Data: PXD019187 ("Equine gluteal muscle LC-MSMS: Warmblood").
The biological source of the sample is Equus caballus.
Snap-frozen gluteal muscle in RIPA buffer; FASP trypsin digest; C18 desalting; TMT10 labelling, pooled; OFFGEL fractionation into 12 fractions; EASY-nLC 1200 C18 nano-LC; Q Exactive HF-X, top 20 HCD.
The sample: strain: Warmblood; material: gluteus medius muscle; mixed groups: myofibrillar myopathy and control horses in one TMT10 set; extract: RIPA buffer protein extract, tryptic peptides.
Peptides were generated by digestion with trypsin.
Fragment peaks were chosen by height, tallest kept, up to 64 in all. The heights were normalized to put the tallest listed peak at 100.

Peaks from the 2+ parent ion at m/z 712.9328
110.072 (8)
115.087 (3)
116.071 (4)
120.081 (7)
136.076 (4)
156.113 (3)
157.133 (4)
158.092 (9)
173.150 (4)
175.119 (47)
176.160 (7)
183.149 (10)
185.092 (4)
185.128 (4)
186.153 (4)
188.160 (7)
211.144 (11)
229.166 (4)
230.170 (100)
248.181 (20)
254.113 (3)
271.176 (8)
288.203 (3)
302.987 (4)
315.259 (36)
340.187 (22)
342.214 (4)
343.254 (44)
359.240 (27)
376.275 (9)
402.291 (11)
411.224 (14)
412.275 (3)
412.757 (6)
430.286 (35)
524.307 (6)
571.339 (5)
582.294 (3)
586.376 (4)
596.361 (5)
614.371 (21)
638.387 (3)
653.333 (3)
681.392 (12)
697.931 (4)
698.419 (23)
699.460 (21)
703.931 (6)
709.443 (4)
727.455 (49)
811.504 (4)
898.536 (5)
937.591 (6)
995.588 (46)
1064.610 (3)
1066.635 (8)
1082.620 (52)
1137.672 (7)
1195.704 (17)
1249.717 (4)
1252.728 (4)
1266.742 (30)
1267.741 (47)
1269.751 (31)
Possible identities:
1) [+229.1629]-LSPSIPLEALR - near certain, 99%
Formula: C62[13C]4H114N15[15N]O18
Matched intensity: 73%
Bond coverage: 9 of 10
Protein match: Ryanodine receptor 1 (RYR1, A0A3Q2ID92)
Protein positions: 1799-1809
Species: Equus caballus
Neutral mass: 1423.851 Da
Stretches of unproven order: P6-L7
Peak identities:
110.072 (8) unassigned
115.087 (3) unassigned
116.071 (4) unassigned
120.081 (7) unassigned
136.076 (4) unassigned
156.113 (3) unassigned
157.133 (4) int. AL-CO
158.092 (9) y1-NH3
173.150 (4) unassigned
175.119 (47) y1
176.160 (7) unassigned
183.149 (10) int. IP-CO
185.092 (4) int. SP
185.128 (4) int. AL
186.153 (4) unassigned
188.160 (7) unassigned
211.144 (11) int. IP
229.166 (4) unassigned
230.170 (100) intact tag
248.181 (20) unassigned
254.113 (3) unassigned
271.176 (8) y2-NH3
288.203 (3) y2
302.987 (4) unassigned
315.259 (36) a1
340.187 (22) int. PLE
342.214 (4) y3-NH3
343.254 (44) b1
359.240 (27) y3
376.275 (9) unassigned
402.291 (11) a2
411.224 (14) int. PLEA
412.275 (3) b2-H2O
412.757 (6) unassigned
430.286 (35) b2
524.307 (6) int. PLEAL
571.339 (5) unassigned
582.294 (3) unassigned
586.376 (4) a4
596.361 (5) b4-H2O
614.371 (21) b4
638.387 (3) unassigned
653.333 (3) unassigned
681.392 (12) y6-NH3
697.931 (4) unassigned
698.419 (23) y6
699.460 (21) a5
703.931 (6) precursor-H2O++
709.443 (4) b5-H2O
727.455 (49) b5
811.504 (4) y7
898.536 (5) y8
937.591 (6) b7
995.588 (46) y9
1064.610 (3) y10-H2O
1066.635 (8) b8
1082.620 (52) y10
1137.672 (7) b9
1195.704 (17) unassigned
1249.717 (4) unassigned
1252.728 (4) unassigned
1266.742 (30) unassigned
1267.741 (47) unassigned
1269.751 (31) unassigned